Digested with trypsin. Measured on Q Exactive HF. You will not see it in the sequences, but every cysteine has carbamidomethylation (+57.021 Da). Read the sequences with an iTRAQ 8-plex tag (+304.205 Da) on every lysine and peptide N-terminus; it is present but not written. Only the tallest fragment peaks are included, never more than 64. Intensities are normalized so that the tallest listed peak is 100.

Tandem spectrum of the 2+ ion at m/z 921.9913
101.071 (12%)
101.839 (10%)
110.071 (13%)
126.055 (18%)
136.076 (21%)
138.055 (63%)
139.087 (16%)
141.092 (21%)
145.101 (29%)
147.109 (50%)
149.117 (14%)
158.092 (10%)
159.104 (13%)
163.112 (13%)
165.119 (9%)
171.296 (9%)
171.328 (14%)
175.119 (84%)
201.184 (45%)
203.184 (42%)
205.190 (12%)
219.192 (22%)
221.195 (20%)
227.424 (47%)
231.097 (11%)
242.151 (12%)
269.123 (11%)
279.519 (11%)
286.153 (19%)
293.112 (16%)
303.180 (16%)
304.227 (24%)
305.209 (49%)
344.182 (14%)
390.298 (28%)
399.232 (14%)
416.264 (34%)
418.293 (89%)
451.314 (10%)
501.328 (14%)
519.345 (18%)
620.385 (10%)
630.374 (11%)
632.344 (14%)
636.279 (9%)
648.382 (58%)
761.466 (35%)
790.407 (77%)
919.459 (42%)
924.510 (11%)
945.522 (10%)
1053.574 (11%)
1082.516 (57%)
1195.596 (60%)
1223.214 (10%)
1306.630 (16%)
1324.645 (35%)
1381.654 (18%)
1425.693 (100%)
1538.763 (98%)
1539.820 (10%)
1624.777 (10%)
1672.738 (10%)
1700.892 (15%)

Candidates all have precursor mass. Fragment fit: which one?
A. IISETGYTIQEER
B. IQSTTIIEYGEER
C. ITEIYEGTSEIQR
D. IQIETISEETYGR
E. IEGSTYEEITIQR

Option C, ITEIYEGTSEIQR. Compare the matched b and y ions: 4 for A, 4 for B, 15 for C, 3 for D and 5 for E.

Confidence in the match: confident, 99%
Matched peaks: imm(Q) (101.07), imm(Y) (136.08), y1-NH3 (158.09), y1 (175.12), TE internal (231.10), IQ internal (242.15), y2-NH3 (286.15), YE internal (293.11), y2 (303.18), TEI internal (344.18), a1 (390.30), y3-NH3 (399.23), y3 (416.26), b1 (418.29), b2-H2O (501.33), b2 (519.35), a3 (620.39), b3-H2O (630.37), y5 (632.34), b3 (648.38), b4 (761.47), y7 (790.41), y8 (919.46), b6 (1053.57), y9 (1082.52), y10 (1195.60), y11-H2O (1306.63), y11 (1324.65), y12 (1425.69)